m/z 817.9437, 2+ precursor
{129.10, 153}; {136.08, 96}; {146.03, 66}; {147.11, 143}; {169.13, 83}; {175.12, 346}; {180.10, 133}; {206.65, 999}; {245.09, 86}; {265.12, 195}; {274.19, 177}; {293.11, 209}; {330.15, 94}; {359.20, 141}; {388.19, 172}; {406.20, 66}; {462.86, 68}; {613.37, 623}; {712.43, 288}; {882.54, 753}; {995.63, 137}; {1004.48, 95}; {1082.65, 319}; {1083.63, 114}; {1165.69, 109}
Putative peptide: EYLM[Oxidation]SLGIVPIEVR (confidence 99%)
Modified residues: oxidation on M4 | Monoisotopic mass: 1633.8749 Da | Precursor error: -1.3 ppm | Matched intensity: 62% | Cleavages seen: 9 of 13 | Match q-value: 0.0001 | From protein: DNA-directed RNA polymerase subunit beta (PF1564, Q8U0M3)
Matched peaks:
ion	m/z
y1	175.12
y2	274.19
y5	613.37
y6	712.43
y8	882.54
y9	995.63
y10	1082.65
b2	293.11
b3	406.20
y11-CH4SO	1165.69
b3-H2O	388.19
a2	265.12
Y immonium	136.08

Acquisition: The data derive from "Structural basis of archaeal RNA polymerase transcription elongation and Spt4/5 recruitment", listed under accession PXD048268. Sample from Pyrococcus furiosus. Sample conditions: material: His-tag affinity eluate from cell lysate; genotype: His-tagged rpoD (RNA polymerase subunit D); treatment: pulldown bait: His-tagged RNA polymerase; time: 12 hours growth; medium: half-strength SME with yeast extract, peptone, pyruvate; setting: 95 °C, anaerobic. The protease used was trypsin. The peptides were measured on Q Exactive HF.